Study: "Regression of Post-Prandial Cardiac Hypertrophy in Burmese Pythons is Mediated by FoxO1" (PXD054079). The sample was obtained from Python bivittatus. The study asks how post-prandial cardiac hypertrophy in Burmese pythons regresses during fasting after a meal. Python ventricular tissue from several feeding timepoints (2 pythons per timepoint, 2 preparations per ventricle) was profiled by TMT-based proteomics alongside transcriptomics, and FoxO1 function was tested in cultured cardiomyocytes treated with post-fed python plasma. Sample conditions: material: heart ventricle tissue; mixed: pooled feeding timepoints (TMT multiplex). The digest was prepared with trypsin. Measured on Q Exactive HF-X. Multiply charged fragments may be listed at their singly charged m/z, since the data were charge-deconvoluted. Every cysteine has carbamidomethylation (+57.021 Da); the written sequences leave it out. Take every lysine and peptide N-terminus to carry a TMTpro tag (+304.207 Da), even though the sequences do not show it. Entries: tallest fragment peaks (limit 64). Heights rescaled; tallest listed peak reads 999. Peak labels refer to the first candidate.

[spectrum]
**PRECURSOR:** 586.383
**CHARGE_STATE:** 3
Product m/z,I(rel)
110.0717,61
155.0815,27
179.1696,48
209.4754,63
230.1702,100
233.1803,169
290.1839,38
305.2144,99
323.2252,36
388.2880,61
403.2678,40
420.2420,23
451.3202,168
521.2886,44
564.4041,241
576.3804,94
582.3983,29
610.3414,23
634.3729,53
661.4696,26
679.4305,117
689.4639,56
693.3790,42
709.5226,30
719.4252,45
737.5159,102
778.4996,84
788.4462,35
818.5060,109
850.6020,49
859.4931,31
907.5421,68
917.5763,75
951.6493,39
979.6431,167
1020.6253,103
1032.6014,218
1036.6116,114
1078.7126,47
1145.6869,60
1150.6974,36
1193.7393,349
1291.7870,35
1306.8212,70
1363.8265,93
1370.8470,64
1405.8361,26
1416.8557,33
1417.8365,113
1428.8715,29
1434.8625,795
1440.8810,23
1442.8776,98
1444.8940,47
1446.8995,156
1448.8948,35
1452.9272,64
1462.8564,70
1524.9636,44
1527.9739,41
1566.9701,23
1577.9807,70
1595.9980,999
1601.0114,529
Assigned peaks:
305.2144	cleaved tag
451.3202	y1
564.4041	y2
679.4305	y3
709.5226	a1
737.5159	b1
778.4996	y4
850.6020	b2
907.5421	y5
951.6493	a3
979.6431	b3
1020.6253	y6
1078.7126	b4
1193.7393	b5
1306.8212	b6
Assignment: KLEVDLK (almost certain, 99%)
Modified residues: only the fixed ones
Elemental formula: C62[13C]21H144N12[15N]6O21
Matched intensity: 25%
Bond coverage: 6 of 6
Organism: Python bivittatus
Order not shown by the fragments: none